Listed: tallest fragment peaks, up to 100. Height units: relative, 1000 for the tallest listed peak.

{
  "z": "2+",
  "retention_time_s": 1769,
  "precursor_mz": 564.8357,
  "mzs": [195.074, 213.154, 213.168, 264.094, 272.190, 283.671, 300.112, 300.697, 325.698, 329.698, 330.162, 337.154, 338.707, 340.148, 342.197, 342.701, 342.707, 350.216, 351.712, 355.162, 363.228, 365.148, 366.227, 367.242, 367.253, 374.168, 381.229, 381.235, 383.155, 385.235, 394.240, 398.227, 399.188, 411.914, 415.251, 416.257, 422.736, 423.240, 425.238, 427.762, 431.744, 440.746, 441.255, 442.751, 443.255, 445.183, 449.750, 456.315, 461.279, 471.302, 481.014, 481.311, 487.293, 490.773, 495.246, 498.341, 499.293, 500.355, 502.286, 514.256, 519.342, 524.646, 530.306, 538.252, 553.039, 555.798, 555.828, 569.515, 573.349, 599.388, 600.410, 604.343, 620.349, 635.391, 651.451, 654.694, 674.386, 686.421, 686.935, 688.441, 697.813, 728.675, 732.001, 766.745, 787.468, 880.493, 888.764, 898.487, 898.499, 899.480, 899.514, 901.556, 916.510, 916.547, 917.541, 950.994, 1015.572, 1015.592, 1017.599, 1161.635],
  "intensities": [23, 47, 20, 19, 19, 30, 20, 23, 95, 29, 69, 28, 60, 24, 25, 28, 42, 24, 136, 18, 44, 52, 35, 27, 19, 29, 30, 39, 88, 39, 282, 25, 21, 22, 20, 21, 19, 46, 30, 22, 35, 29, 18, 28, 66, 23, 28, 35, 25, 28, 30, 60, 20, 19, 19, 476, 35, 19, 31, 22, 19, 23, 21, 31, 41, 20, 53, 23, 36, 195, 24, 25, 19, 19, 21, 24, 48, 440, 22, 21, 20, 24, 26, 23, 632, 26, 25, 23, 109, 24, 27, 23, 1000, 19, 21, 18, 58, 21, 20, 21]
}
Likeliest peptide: LVETSTPLRL - 99%
PTMs: none; Elemental formula: C50H89N13O16; Theoretical neutral mass: 1127.6550 Da; Precursor error: +1.6 ppm; Bond coverage: 7 of 9; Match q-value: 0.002; Protein match: ProSAAS (Pcsk1n, Q9QXV0); Organism: Mus musculus; Observed mass: 1127.657 Da; Order not fixed by the main ion series: P7-R9
Peak assignments:
- 342.197: b3
- 385.235: y7-H2O 2+
- 394.240: y7 2+
- 425.238: b4-H2O
- 443.255: b4
- 449.750: y8-H2O 2+
- 481.311: y4-NH3
- 490.773: b9-NH3 2+
- 498.341: y4
- 499.293: b9 2+
- 555.828: prec-H2O 2+
- 599.388: y5
- 686.421: y6
- 787.468: y7
- 898.499: y8-H2O
- 899.480: y8-NH3
- 916.510: y8
- 1015.572: y9

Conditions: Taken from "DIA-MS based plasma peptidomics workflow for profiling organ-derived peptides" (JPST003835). The sample was obtained from Mus musculus. Conditions of this sample: material: cerebellum; extract: endogenous peptide extract. Proteolytic digestion was not part of the sample preparation. Instrument of acquisition: timsTOF HT.